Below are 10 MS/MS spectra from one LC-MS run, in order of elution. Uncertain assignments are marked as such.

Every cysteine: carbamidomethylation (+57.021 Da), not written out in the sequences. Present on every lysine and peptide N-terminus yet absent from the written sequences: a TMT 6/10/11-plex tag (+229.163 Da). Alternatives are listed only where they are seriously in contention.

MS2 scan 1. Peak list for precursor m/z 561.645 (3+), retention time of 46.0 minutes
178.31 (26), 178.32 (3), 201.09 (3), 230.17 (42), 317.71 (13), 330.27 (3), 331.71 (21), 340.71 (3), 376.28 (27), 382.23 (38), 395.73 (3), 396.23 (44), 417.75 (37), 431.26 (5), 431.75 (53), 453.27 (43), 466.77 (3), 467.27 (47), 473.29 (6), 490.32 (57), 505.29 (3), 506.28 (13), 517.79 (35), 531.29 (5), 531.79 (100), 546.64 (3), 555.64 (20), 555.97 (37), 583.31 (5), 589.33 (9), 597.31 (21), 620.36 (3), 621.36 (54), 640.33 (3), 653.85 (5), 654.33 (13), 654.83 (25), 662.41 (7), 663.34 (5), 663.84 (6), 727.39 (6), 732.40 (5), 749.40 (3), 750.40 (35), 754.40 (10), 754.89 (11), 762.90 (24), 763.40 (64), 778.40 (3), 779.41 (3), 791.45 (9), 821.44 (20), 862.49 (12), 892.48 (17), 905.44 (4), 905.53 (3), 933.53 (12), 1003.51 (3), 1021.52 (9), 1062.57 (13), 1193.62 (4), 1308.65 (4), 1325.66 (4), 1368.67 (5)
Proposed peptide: EFALSN[+0.9840]GLMNK
Confidence: very strong
Fragment ions:
376.28: y1
490.32: y2
621.36: y3
589.33: y9 2+
506.28: b2
1062.57: b8
1193.62: b9
473.29: y2-NH3
555.64: prec-H2O 3+
555.97: prec-NH3 3+
230.17: tag ion

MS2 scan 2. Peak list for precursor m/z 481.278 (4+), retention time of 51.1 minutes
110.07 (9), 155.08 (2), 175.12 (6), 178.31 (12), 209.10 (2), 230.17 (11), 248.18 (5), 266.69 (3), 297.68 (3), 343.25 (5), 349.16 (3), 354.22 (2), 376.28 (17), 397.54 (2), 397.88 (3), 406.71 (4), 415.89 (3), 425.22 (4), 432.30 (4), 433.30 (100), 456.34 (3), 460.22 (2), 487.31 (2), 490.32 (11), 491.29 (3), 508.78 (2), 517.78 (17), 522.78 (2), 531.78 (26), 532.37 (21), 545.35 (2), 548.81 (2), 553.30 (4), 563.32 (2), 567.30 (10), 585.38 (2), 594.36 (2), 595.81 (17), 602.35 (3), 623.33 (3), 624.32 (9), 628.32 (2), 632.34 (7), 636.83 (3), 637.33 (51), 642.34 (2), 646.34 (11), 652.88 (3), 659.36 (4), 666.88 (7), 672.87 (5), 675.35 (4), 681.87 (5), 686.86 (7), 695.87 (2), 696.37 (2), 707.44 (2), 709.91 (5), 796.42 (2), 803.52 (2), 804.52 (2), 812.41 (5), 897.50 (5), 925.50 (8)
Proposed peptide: LSGGDH[+15.9949]IHAGTVVGK
Confidence: moderate
Fragment ions:
376.28: y1
433.30: y2
532.37: y3
266.69: y3 2+
343.25: b1
487.31: b3
659.36: b5
812.41: b6
406.71: b6 2+
925.50: b7
531.78: b8 2+
567.30: b9 2+
595.81: b10 2+
397.54: b10 3+
646.34: b11 2+
695.87: b12 2+
522.78: b8-H2O 2+
637.33: b11-H2O 2+
686.86: b12-H2O 2+
897.50: a7
209.10: internal-HA
110.07: H immonium
230.17: tag ion
397.88: b10 3+ iso1
696.37: b12 2+ iso1

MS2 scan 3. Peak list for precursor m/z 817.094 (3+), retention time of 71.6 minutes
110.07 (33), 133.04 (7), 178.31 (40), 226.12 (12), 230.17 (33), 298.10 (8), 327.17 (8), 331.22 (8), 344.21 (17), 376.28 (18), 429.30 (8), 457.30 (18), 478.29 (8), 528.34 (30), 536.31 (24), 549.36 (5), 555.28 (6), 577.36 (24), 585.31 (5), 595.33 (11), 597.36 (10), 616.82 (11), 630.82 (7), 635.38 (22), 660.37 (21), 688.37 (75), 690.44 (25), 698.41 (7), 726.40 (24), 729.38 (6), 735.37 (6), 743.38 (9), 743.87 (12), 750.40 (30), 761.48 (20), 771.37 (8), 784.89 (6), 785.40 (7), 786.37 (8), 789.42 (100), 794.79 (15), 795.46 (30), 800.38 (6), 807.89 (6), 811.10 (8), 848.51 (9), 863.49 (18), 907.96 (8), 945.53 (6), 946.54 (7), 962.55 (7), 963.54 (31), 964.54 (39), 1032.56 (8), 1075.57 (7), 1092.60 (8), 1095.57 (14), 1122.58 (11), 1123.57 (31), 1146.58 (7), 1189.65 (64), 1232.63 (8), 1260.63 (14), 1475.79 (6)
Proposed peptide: TFVIASN[+0.9840]CHPQTIDVCK
Confidence: very strong
Fragment ions:
376.28: y1
536.31: y2
635.38: y3
750.40: y4
863.49: y5
964.54: y6
1092.60: y7
1189.65: y8
595.33: y8 2+
743.87: y10 2+
331.22: b1
478.29: b2
577.36: b3
690.44: b4
761.48: b5
848.51: b6
963.54: b7
1123.57: b8
1260.63: b9
630.82: b9 2+
743.38: b11 2+
1075.57: y7-NH3
945.53: b7-H2O
784.89: b12-H2O 2+
549.36: a3
1095.57: a8
1232.63: a9
811.10: prec-H2O 3+
226.12: internal-PQ
298.10: internal-CH
327.17: internal-PQT
555.28: internal-PQTID
110.07: H immonium
133.04: C(cam) immonium
230.17: tag ion
785.40: b12-H2O 2+ iso1
946.54: b7-H2O iso1

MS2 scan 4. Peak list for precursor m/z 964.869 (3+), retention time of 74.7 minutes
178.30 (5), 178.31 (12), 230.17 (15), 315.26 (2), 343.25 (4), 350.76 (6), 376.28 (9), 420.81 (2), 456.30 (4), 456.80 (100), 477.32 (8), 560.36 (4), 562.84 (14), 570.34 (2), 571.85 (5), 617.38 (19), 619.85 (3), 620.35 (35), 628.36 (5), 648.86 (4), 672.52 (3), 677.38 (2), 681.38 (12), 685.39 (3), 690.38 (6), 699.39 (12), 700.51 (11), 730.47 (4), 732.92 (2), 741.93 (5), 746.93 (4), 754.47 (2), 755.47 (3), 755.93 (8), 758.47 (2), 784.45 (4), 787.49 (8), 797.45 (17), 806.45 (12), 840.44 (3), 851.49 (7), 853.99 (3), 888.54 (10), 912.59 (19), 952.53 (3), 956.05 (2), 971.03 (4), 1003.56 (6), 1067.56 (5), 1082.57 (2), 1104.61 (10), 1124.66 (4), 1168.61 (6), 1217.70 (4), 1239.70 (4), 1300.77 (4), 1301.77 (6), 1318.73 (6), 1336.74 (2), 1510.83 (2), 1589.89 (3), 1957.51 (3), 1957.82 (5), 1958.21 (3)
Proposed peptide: IKPDPDN[+0.9840]GTITITDTGIGM[+15.9949]TK
Confidence: very strong
Fragment ions:
376.28: y1
477.32: y2
681.38: y4
851.49: y6
952.53: y7
1067.56: y8
1168.61: y9
343.25: b1
700.51: b2
350.76: b2 2+
912.59: b4
456.80: b4 2+
1124.66: b6
562.84: b6 2+
1239.70: b7
620.35: b7 2+
648.86: b8 2+
699.39: b9 2+
755.93: b10 2+
806.45: b11 2+
971.03: b14 2+
560.36: y3-CH4SO
617.38: y4-CH4SO
730.47: y5-CH4SO
787.49: y6-CH4SO
888.54: y7-CH4SO
1003.56: y8-CH4SO
1104.61: y9-CH4SO
1217.70: y10-CH4SO
1589.89: y14-CH4SO
690.38: b9-H2O 2+
746.93: b10-H2O 2+
797.45: b11-H2O 2+
853.99: b12-H2O 2+
315.26: a1
672.52: a2
230.17: tag ion

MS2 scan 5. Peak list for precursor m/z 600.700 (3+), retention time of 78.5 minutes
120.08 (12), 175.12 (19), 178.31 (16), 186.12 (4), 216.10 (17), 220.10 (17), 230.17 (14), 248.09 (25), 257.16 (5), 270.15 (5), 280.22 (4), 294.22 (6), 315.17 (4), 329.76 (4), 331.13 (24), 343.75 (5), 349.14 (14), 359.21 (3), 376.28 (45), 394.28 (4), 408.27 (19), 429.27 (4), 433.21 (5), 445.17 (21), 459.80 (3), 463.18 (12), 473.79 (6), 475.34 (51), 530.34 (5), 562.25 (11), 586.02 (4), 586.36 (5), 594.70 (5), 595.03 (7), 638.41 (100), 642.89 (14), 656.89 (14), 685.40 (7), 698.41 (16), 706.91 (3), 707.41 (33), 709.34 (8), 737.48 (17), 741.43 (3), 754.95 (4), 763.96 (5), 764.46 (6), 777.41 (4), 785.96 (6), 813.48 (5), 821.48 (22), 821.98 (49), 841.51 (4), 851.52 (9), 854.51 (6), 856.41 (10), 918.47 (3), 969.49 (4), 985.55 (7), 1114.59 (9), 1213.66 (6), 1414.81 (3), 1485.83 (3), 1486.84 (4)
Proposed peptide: KVEMLD[-18.0106]GVTIVR
Confidence: moderate
Fragment ions:
175.12: y1
741.43: y7
854.51: y8
985.55: y9
1114.59: y10
1213.66: y11
294.22: b1 2+
343.75: b2 2+
408.27: b3 2+
473.79: b4 2+
530.34: b5 2+
656.89: b8 2+
707.41: b9 2+
763.96: b10 2+
257.16: y2-NH3
698.41: b9-H2O 2+
754.95: b10-H2O 2+
594.70: prec-H2O 3+
595.03: prec-NH3 3+
230.17: tag ion
764.46: b10 2+ iso1

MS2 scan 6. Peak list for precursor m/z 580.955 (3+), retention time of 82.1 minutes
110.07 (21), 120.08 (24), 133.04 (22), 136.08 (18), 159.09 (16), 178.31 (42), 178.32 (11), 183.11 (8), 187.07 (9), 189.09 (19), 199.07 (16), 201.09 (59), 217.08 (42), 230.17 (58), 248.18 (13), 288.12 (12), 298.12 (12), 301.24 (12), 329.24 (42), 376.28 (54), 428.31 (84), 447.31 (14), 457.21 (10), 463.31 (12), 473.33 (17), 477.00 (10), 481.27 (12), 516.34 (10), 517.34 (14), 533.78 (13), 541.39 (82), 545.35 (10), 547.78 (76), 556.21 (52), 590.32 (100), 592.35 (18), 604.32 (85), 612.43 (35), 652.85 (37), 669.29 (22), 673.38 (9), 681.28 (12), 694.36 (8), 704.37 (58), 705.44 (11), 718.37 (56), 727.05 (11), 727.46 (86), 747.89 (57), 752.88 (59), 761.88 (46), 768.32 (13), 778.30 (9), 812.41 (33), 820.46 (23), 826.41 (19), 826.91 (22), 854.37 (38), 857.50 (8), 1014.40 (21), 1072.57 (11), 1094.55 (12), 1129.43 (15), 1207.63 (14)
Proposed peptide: unassigned

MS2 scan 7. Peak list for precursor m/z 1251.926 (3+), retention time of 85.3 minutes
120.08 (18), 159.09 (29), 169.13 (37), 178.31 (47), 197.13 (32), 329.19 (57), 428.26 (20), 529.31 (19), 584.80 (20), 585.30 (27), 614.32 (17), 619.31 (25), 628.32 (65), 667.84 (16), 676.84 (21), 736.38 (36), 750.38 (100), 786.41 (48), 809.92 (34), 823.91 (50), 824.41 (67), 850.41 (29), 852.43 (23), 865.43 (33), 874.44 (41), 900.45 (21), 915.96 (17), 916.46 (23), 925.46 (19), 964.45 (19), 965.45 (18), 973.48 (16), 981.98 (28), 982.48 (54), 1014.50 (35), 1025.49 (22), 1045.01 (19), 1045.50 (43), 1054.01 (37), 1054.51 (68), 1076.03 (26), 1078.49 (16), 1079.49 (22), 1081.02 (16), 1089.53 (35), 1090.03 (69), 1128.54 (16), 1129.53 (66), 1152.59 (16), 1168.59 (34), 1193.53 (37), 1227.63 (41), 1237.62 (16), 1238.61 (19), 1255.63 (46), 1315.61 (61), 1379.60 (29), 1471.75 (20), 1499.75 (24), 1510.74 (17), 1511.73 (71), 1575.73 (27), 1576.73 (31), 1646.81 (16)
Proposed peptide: YRPASSYNSPFFTTNSGAPVWN[+0.9840]NNSSM[+15.9949]TVGPR via the M+1 peak
Confidence: weak
Other possibilities: YRPASSYNSPFFTTNSGAPVWNN[+0.9840]NSSM[+15.9949]TVGPR via the M+1 peak (very weak); YRPASSYNSPFFTTNSGAPVWNNN[+0.9840]SSM[+15.9949]TVGPR via the M+1 peak (very weak)
Fragment ions under the best match:
329.19: y3
428.26: y4
529.31: y5
850.41: y8
964.45: y9
1078.49: y10
1193.53: y11
1379.60: y12
1575.73: y14
1168.59: b8
584.80: b8 2+
1255.63: b9
628.32: b9 2+
676.84: b10 2+
1499.75: b11
750.38: b11 2+
1646.81: b12
823.91: b12 2+
874.44: b13 2+
981.98: b15 2+
1025.49: b16 2+
1054.01: b17 2+
1089.53: b18 2+
786.41: y8-CH4SO
900.45: y9-CH4SO
1014.50: y10-CH4SO
1129.53: y11-CH4SO
1315.61: y12-CH4SO
1511.73: y14-CH4SO
1237.62: b9-H2O
1238.61: b9-NH3
619.31: b9-H2O 2+
667.84: b10-H2O 2+
865.43: b13-H2O 2+
915.96: b14-H2O 2+
973.48: b15-NH3 2+
1045.01: b17-H2O 2+
1045.50: b17-NH3 2+
1081.02: b18-NH3 2+
1227.63: a9
1471.75: a11
169.13: internal-PV-CO
197.13: internal-PV
120.08: F immonium
159.09: W immonium
585.30: b8 2+ iso1
824.41: b12 2+ iso1
916.46: b14-H2O 2+ iso1
982.48: b15 2+ iso1
1054.51: b17 2+ iso1
1090.03: b18 2+ iso1
1576.73: y14 iso1

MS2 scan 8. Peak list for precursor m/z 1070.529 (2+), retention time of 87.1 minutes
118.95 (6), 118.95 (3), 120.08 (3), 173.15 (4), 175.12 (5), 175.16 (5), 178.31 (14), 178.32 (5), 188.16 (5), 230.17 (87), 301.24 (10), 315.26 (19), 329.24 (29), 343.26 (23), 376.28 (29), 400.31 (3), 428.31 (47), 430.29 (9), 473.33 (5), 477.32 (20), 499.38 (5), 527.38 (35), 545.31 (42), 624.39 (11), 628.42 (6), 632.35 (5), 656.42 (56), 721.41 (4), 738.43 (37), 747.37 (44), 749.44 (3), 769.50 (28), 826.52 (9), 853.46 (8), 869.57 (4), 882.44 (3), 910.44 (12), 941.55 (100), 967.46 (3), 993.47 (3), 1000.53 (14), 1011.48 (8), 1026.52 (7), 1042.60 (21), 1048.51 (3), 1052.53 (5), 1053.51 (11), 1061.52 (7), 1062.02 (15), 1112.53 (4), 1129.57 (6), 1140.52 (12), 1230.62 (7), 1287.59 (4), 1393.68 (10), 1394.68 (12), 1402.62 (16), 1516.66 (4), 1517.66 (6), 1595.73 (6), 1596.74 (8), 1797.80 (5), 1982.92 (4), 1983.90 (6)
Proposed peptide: ISDSDYTEFDNFTK
Confidence: very strong
Cleavage: one end was not made by the enzyme
Fragment ions:
376.28: y1
477.32: y2
624.39: y3
738.43: y4
853.46: y5
1000.53: y6
1129.57: y7
1230.62: y8
1393.68: y9
1595.73: y11
1797.80: y13
343.26: b1
430.29: b2
545.31: b3
632.35: b4
747.37: b5
910.44: b6
1011.48: b7
1140.52: b8
1287.59: b9
1402.62: b10
1516.66: b11
721.41: y4-NH3
1112.53: y7-NH3
993.47: b7-H2O
315.26: a1
882.44: a6
1061.52: prec-H2O 2+
1062.02: prec-NH3 2+
120.08: F immonium
230.17: tag ion
1394.68: y9 iso1
1517.66: b11 iso1
1596.74: y11 iso1

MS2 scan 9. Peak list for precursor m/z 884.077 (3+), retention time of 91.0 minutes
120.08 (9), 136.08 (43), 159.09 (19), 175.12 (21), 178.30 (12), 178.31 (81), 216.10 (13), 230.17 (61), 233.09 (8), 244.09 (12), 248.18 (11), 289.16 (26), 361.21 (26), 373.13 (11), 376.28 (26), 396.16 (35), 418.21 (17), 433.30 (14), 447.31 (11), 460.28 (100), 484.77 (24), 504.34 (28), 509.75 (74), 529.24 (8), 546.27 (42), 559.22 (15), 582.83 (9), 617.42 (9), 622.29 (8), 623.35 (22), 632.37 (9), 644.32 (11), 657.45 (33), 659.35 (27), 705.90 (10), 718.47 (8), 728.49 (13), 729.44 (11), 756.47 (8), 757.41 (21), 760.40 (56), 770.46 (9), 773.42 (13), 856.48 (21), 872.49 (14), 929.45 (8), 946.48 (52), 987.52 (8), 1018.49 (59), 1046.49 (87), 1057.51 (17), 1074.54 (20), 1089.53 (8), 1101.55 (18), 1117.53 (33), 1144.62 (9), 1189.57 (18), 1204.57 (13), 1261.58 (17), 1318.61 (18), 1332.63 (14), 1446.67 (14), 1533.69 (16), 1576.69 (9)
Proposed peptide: MVYD[-18.0106]YYASGAEDQWTLQENR
Confidence: strong
Fragment ions:
175.12: y1
289.16: y2
418.21: y3
546.27: y4
659.35: y5
760.40: y6
946.48: y7
1074.54: y8
1189.57: y9
1318.61: y10
1446.67: y12
1533.69: y13
361.21: b1
460.28: b2
623.35: b3
1046.49: b6
1117.53: b7
1204.57: b8
1261.58: b9
1332.63: b10
1576.69: b12
529.24: y4-NH3
929.45: y7-NH3
1057.51: y8-NH3
1018.49: a6
1089.53: a7
216.10: internal-ASG
244.09: internal-DQ
373.13: internal-EDQ
559.22: internal-EDQW
136.08: Y immonium
159.09: W immonium
230.17: tag ion

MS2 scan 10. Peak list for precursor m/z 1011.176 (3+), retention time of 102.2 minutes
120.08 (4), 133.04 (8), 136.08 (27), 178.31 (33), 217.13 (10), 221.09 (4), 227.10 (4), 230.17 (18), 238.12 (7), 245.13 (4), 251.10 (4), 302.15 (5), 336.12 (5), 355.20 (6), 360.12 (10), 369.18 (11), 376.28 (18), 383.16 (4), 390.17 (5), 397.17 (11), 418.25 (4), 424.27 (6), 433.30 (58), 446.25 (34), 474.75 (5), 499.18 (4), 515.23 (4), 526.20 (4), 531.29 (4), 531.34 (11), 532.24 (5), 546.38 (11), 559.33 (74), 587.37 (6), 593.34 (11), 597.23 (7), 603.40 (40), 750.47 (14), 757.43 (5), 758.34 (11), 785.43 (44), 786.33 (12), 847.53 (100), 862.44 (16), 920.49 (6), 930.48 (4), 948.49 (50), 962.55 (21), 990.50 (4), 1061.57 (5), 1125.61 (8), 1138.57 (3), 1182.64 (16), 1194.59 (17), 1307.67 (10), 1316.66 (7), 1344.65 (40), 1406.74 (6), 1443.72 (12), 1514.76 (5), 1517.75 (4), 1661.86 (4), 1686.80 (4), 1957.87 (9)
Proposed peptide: SEIPEYLN[-17.0265]GEVAGDYGYDPFGLGK
Confidence: moderate
Fragment ions:
376.28: y1
433.30: y2
546.38: y3
603.40: y4
750.47: y5
847.53: y6
424.27: y6 2+
962.55: y7
1125.61: y8
1182.64: y9
1517.75: y12
446.25: b2
559.33: b3
785.43: b5
948.49: b6
1061.57: b7
1344.65: b10
1443.72: b11
1514.76: b12
1686.80: b14
930.48: b6-H2O
418.25: a2
531.34: a3
757.43: a5
920.49: a6
1316.66: a10
217.13: internal-PF-CO
221.09: internal-YG
227.10: internal-PE
245.13: internal-PF
302.15: internal-PFG
336.12: internal-GDY
383.16: internal-N[-17.0265]GEV
390.17: internal-PEY
397.17: internal-LN[-17.0265]GE
499.18: internal-DYGY
120.08: F immonium
136.08: Y immonium
230.17: tag ion

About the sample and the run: The sample originates from Arabidopsis thaliana. Sample details: strain: Col-4; material: seedlings; genotype: wild type; medium: half-strength Murashige and Skoog, 1% sucrose, agar; fraction: 5. Protease for the digest: trypsin. Precursors were fragmented using HCD; instrument: Orbitrap Fusion Lumos.